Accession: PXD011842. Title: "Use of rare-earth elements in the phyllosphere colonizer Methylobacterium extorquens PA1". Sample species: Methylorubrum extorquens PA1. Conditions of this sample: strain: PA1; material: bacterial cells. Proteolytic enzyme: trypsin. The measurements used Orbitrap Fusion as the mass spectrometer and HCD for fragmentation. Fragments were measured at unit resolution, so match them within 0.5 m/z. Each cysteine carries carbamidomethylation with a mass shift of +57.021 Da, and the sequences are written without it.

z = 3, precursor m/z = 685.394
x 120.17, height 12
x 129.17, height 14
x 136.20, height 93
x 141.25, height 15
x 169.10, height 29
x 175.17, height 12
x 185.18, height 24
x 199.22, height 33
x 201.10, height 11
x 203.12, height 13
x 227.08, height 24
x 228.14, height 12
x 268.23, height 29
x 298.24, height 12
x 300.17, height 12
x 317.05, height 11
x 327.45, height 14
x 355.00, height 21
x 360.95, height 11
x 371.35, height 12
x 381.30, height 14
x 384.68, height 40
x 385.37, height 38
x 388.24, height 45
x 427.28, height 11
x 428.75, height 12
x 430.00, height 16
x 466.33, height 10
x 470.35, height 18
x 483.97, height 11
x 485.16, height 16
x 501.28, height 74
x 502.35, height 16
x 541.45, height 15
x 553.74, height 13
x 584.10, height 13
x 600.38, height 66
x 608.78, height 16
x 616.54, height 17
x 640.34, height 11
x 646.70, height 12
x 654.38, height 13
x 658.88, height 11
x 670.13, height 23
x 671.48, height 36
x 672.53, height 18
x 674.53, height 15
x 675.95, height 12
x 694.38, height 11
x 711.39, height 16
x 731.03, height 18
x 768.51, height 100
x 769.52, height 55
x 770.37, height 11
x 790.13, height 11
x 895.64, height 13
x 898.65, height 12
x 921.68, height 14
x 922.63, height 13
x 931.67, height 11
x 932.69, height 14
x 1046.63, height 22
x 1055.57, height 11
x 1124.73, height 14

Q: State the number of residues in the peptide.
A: Number of residues: 20.

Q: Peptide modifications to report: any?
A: Negative.

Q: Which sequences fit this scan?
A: LLAELNGLALDYPAVIAAAR
Posterior probability: 0.99

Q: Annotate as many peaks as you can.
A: 175.17 (y1); 317.05 (y3); 388.24 (y4); 501.28 (y5); 600.38 (y6); 671.48 (y7); 768.51 (y8); 384.68 (y8 2+); 466.33 (y9 2+); 1046.63 (y10); 227.08 (b2); 298.24 (b3); 427.28 (b4); 654.38 (b6); 711.39 (b7); 895.64 (b9); 300.17 (y3-NH3); 694.38 (b7-NH3); 199.22 (a2); 931.67 (y9 or b19-H2O 2+); 136.20 (Y immonium); 502.35 (y5 M+1); 769.52 (y8 M+1)